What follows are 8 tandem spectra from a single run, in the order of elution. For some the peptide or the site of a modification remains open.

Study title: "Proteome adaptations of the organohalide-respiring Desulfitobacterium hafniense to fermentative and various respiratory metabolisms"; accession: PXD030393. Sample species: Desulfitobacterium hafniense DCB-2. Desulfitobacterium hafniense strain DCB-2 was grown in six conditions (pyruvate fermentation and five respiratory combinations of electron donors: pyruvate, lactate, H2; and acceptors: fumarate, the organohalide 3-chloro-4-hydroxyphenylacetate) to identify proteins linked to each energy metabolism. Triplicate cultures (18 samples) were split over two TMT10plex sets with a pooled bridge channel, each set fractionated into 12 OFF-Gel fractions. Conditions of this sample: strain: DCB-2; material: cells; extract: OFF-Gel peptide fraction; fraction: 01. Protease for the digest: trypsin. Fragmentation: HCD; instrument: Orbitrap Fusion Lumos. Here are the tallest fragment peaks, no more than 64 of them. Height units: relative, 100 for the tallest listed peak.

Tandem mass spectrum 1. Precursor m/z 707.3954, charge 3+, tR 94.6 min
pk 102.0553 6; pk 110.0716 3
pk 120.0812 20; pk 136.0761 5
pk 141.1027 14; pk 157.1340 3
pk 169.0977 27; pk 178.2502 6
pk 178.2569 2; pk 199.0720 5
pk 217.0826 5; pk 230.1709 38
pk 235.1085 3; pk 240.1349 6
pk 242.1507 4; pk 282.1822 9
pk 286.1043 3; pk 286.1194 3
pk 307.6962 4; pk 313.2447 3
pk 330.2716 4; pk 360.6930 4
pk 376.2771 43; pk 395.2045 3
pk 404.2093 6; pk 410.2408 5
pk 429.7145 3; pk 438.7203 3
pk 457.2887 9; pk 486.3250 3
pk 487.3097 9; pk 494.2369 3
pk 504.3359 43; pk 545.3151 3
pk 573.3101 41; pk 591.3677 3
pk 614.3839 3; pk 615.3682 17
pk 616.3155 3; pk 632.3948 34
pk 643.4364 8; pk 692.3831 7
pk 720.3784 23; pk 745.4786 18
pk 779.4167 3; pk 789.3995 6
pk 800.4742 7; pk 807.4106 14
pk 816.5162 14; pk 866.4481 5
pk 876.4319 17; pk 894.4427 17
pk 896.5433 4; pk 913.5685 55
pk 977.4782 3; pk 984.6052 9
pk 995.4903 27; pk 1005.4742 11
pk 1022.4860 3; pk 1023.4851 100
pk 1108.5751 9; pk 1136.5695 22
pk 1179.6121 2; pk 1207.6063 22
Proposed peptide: [TMT6plex]-DK[Succinyl]FSSEIAPALQQK[TMT6plex] (fairly confident)
Mods: a TMT 6/10/11-plex tag on the N-terminus, succinylation on K2 and a TMT 6/10/11-plex tag on K14 | Taxon: Desulfitobacterium hafniense
Interpreted peaks: 376.2771: y1 +K[TMT6plex] | 504.3359: y2 +Q | 632.3948: y3 +Q | 745.4786: y4 +L | 816.5162: y5 +A | 913.5685: y6 +P | 457.2887: y6++ | 984.6052: y7 +A | 573.3101: b2 +[TMT6plex]-DK[Succinyl] | 720.3784: b3 +F | 360.6930: b3++ | 807.4106: b4 +S | 404.2093: b4++ | 894.4427: b5 +S | 1023.4851: b6 +E | 1136.5695: b7 +I | 1207.6063: b8 +A | 486.3250: y2-H2O | 487.3097: y2-NH3 | 614.3839: y3-H2O | 615.3682: y3-NH3 | 896.5433: y6-NH3 | 789.3995: b4-H2O | 395.2045: b4-H2O++ | 876.4319: b5-H2O | 438.7203: b5-H2O++ | 1005.4742: b6-H2O | 545.3151: a2 | 692.3831: a3 | 779.4167: a4 | 866.4481: a5 | 995.4903: a6 | 1108.5751: a7 | 1179.6121: a8 | 141.1027: internal AP-CO | 169.0977: internal AP | 199.0720: internal SE-H2O | 217.0826: internal SE | 235.1085: internal FS | 240.1349: internal APA | 242.1507: internal LQ | 282.1822: internal IAP | 410.2408: internal PALQ | 102.0553: Imm-E | 120.0812: Imm-F | 230.1709: cleaved tag

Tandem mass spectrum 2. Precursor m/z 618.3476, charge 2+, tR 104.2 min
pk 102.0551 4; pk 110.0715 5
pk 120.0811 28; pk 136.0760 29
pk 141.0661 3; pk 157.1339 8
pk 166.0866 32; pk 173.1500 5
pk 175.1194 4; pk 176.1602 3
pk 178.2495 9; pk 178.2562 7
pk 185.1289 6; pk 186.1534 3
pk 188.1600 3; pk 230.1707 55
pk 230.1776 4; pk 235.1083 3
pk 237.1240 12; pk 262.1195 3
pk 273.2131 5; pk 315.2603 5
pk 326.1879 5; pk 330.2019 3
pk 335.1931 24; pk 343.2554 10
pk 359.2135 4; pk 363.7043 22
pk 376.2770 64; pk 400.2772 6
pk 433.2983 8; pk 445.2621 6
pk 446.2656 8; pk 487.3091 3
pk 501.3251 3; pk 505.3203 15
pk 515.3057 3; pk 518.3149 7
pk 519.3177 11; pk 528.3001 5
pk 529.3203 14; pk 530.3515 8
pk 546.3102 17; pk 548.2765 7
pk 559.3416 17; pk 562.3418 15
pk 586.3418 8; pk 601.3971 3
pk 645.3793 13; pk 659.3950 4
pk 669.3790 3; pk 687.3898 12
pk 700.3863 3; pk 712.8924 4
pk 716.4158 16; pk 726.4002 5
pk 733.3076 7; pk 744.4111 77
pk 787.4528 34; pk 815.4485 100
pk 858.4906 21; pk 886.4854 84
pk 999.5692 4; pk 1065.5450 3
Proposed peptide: [TMT6plex]-LGEGTGAAIAF (confident)
Mods: a TMT 6/10/11-plex tag on the N-terminus | Taxon: Desulfitobacterium hafniense
Interpreted peaks: 166.0866: y1 +F | 237.1240: y2 +A | 343.2554: b1 +[TMT6plex]-L | 400.2772: b2 +G | 529.3203: b3 +E | 586.3418: b4 +G | 687.3898: b5 +T | 744.4111: b6 +G | 815.4485: b7 +A | 886.4854: b8 +A | 999.5692: b9 +I | 669.3790: b5-H2O | 726.4002: b6-H2O | 315.2603: a1 | 501.3251: a3 | 659.3950: a5 | 716.4158: a6 | 787.4528: a7 | 858.4906: a8 | 157.1339: internal AI-CO | 185.1289: internal AI | 102.0551: Imm-E | 120.0811: Imm-F | 230.1707: cleaved tag

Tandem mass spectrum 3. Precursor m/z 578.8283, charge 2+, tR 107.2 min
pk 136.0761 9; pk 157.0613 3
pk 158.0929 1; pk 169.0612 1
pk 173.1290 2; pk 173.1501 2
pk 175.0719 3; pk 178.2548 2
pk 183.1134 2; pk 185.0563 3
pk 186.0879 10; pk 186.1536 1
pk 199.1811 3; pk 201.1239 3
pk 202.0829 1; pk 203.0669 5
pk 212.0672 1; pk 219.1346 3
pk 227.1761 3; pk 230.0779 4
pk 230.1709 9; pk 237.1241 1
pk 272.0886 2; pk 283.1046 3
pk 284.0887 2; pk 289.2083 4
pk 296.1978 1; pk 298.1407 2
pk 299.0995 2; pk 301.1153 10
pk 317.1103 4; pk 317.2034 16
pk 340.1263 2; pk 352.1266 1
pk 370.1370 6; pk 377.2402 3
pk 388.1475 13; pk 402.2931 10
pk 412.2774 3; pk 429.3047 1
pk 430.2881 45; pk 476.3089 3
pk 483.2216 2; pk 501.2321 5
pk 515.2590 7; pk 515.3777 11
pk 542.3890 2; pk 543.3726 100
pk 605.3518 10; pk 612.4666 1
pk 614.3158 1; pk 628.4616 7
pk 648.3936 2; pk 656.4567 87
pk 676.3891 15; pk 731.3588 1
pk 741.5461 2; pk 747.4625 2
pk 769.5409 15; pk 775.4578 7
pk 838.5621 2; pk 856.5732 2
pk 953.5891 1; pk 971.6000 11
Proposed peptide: [TMT6plex]-FVEAVYTV (leaning)
Interpreted peaks: 219.1346: y2 +TV | 377.2402: b1 +[TMT6plex]-F | 476.3089: b2 +V | 605.3518: b3 +E | 676.3891: b4 +A | 775.4578: b5 +V | 201.1239: y2-H2O | 648.3936: a4 | 747.4625: a5 | 136.0761: Imm-Y | 230.1709: cleaved tag

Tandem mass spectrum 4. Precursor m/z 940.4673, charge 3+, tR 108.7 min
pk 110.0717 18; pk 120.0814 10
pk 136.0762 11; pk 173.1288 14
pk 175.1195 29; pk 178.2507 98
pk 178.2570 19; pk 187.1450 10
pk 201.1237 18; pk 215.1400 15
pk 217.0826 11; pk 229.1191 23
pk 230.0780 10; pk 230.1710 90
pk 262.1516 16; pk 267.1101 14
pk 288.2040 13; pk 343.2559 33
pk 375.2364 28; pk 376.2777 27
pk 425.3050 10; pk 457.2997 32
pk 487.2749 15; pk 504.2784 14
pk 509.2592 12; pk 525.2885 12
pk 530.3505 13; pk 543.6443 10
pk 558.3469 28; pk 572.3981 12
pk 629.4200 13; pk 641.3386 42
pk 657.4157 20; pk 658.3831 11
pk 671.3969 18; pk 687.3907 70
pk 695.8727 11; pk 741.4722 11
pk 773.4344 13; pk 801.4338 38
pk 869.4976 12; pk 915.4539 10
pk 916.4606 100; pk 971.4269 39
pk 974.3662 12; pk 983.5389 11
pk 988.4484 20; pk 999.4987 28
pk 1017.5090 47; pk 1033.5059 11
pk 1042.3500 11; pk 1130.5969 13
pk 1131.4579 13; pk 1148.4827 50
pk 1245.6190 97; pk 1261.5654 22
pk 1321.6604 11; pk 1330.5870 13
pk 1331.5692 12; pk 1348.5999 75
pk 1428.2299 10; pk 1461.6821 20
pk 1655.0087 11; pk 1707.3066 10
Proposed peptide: [TMT6plex]-LNTENDTLDLISLC[Carbamidomethyl]W[Dioxidation]EHELSR (fairly confident)
Mods: a TMT 6/10/11-plex tag on the N-terminus, carbamidomethylation on C14 and dioxidation on W15 | Taxon: Desulfitobacterium hafniense
Interpreted peaks: 175.1195: y1 +R | 262.1516: y2 +S | 375.2364: y3 +L | 504.2784: y4 +E | 641.3386: y5 +H | 988.4484: y7 +W[Dioxidation]E | 1148.4827: y8 +C[Carbamidomethyl] | 1261.5654: y9 +L | 1348.5999: y10 +S | 1461.6821: y11 +I | 343.2559: b1 +[TMT6plex]-L | 457.2997: b2 +N | 558.3469: b3 +T | 687.3907: b4 +E | 801.4338: b5 +N | 916.4606: b6 +D | 1017.5090: b7 +T | 1130.5969: b8 +L | 1245.6190: b9 +D | 971.4269: y7-NH3 | 1131.4579: y8-NH3 | 1330.5870: y10-H2O | 1331.5692: y10-NH3 | 999.4987: b7-H2O | 530.3505: a3 | 773.4344: a5 | 173.1288: internal IS-CO | 187.1450: internal TL-CO | 201.1237: internal IS | 215.1400: internal TL | 217.0826: internal DT | 229.1191: internal LD | 230.0780: internal ND | 267.1101: internal EH | 110.0717: Imm-H | 230.1710: cleaved tag

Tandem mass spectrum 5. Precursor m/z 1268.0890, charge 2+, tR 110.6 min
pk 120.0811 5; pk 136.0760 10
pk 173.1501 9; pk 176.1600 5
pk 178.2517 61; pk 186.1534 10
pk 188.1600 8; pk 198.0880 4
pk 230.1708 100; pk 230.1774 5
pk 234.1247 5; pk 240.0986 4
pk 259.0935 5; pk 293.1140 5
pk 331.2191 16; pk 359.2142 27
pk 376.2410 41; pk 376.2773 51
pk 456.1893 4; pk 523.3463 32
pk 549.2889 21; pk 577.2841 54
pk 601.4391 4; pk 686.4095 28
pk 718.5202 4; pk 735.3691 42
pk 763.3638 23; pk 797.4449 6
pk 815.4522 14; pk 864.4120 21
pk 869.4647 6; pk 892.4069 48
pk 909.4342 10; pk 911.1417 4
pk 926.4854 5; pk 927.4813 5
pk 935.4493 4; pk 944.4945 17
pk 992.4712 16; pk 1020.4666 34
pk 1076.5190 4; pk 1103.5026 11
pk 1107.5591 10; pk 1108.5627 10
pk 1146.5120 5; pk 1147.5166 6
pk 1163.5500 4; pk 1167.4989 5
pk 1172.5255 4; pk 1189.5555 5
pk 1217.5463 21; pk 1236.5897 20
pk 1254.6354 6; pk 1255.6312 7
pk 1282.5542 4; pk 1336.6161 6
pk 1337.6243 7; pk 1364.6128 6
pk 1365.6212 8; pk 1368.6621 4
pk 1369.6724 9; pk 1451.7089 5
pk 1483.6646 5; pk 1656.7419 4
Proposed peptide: [TMT6plex]-EW[Dioxidation]WEQM[Oxidation]NFYEEYFK[TMT6plex] (fairly confident)
Mods: a TMT 6/10/11-plex tag on the N-terminus, dioxidation on W2, oxidation on M6 and a TMT 6/10/11-plex tag on K14 | Taxon: Desulfitobacterium hafniense
Interpreted peaks: 376.2773: y1 +K[TMT6plex] | 523.3463: y2 +F | 686.4095: y3 +Y | 815.4522: y4 +E | 944.4945: y5 +E | 1107.5591: y6 +Y | 1254.6354: y7 +F | 1368.6621: y8 +N | 359.2142: b1 +[TMT6plex]-E | 577.2841: b2 +W[Dioxidation] | 763.3638: b3 +W | 892.4069: b4 +E | 1020.4666: b5 +Q | 1167.4989: b6 +M[Oxidation] | 797.4449: y4-H2O | 926.4854: y5-H2O | 1451.7089: y9-CH4SO | 1103.5026: b6-CH4SO | 1217.5463: b7-CH4SO | 1364.6128: b8-CH4SO | 331.2191: a1 | 549.2889: a2 | 735.3691: a3 | 864.4120: a4 | 992.4712: a5 | 259.0935: internal EE | 293.1140: internal YE | 120.0811: Imm-F | 136.0760: Imm-Y | 230.1708: cleaved tag | 927.4813: y5-H2O isotope | 1108.5627: y6 isotope | 1255.6312: y7 isotope | 1365.6212: b8-CH4SO isotope

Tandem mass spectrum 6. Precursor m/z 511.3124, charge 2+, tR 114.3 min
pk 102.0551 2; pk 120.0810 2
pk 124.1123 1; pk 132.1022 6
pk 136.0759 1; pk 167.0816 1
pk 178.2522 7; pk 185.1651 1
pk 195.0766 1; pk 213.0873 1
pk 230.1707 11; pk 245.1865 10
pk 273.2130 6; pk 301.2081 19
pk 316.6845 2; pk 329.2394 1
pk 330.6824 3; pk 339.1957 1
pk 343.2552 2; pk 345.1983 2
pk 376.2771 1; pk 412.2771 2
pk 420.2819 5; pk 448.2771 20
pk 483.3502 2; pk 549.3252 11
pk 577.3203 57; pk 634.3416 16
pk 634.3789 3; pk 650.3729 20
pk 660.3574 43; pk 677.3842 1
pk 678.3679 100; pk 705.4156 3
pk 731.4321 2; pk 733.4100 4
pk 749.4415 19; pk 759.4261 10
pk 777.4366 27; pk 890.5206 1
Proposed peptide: [TMT6plex]-AFETVIL (confident)
Mods: a TMT 6/10/11-plex tag on the N-terminus | Taxon: Desulfitobacterium hafniense
Interpreted peaks: 132.1022: y1 +L | 245.1865: y2 +I | 301.2081: b1 +[TMT6plex]-A | 448.2771: b2 +F | 577.3203: b3 +E | 678.3679: b4 +T | 777.4366: b5 +V | 890.5206: b6 +I | 660.3574: b4-H2O | 759.4261: b5-H2O | 273.2130: a1 | 420.2819: a2 | 549.3252: a3 | 650.3729: a4 | 749.4415: a5 | 102.0551: Imm-E | 120.0810: Imm-F | 230.1707: cleaved tag

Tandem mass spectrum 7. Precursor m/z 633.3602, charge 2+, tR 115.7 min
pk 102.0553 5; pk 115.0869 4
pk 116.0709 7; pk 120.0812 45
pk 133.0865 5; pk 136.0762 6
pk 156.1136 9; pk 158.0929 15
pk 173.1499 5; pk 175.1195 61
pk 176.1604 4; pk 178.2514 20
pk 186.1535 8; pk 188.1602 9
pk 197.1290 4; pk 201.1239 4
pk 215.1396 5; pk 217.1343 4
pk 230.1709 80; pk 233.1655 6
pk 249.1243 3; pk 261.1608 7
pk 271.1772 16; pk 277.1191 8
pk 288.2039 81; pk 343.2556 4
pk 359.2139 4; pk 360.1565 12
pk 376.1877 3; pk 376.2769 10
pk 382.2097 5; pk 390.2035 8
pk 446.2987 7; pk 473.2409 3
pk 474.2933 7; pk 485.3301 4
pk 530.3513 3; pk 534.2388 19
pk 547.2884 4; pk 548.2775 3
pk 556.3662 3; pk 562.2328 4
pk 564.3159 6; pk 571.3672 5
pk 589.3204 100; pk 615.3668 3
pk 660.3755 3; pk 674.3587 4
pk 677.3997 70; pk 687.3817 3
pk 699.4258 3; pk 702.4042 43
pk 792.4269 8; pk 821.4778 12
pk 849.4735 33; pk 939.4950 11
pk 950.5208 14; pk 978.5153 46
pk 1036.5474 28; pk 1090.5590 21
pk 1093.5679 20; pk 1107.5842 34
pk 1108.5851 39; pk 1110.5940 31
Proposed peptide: [TMT6plex]-PFDLFELR (confident)
Mods: a TMT 6/10/11-plex tag on the N-terminus | Taxon: Desulfitobacterium hafniense
Interpreted peaks: 175.1195: y1 +R | 288.2039: y2 +L | 564.3159: y4 +FE | 677.3997: y5 +L | 792.4269: y6 +D | 939.4950: y7 +F | 474.2933: b2 +[TMT6plex]-PF | 589.3204: b3 +D | 702.4042: b4 +L | 849.4735: b5 +F | 978.5153: b6 +E | 158.0929: y1-NH3 | 271.1772: y2-NH3 | 547.2884: y4-NH3 | 660.3755: y5-NH3 | 446.2987: a2 | 821.4778: a5 | 950.5208: a6 | 233.1655: internal LF-CO | 249.1243: internal FE-CO | 261.1608: internal LF | 277.1191: internal FE | 376.1877: internal FDL | 390.2035: internal LFE | 102.0553: Imm-E | 120.0812: Imm-F | 230.1709: cleaved tag

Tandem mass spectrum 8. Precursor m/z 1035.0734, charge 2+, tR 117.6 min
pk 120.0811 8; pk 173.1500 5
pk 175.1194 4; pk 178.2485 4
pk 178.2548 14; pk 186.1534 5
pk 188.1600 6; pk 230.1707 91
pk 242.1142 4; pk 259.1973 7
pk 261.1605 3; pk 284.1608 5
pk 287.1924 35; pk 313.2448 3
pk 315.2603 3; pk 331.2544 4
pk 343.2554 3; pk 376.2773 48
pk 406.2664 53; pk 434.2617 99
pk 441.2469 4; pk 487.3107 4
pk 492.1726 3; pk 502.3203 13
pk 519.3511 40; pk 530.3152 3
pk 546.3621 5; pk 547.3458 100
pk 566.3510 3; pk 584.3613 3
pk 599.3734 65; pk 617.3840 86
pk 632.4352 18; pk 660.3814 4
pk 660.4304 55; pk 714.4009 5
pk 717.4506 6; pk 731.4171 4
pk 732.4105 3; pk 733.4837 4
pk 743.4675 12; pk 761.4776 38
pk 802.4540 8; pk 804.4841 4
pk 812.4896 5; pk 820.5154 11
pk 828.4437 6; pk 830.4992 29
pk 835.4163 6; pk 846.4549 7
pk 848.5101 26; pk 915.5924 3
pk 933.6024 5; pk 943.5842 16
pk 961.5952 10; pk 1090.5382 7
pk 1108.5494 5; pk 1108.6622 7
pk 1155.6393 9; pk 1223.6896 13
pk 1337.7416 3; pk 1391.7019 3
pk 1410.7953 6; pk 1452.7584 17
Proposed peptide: [TMT6plex]-GFIITSIFDNDP[Oxidation]QK[TMT6plex] (leaning)
Interpreted peaks: 376.2773: y1 +K[TMT6plex] | 617.3840: y3 +P[Oxidation]Q | 732.4105: y4 +D | 846.4549: y5 +N | 1108.5494: y7 +FD | 287.1924: b1 +[TMT6plex]-G | 434.2617: b2 +F | 547.3458: b3 +I | 660.4304: b4 +I | 761.4776: b5 +T | 848.5101: b6 +S | 961.5952: b7 +I | 1108.6622: b8 +F | 1223.6896: b9 +D | 1337.7416: b10 +N | 1452.7584: b11 +D | 487.3107: y2-NH3 | 599.3734: y3-H2O | 714.4009: y4-H2O | 828.4437: y5-H2O | 1090.5382: y7-H2O | 1391.7019: y10-H2O | 743.4675: b5-H2O | 830.4992: b6-H2O | 943.5842: b7-H2O | 259.1973: a1 | 406.2664: a2 | 519.3511: a3 | 632.4352: a4 | 733.4837: a5 | 820.5154: a6 | 933.6024: a7 | 242.1142: internal P[Oxidation]Q | 261.1605: internal FI | 492.1726: internal FDND | 120.0811: Imm-F | 230.1707: cleaved tag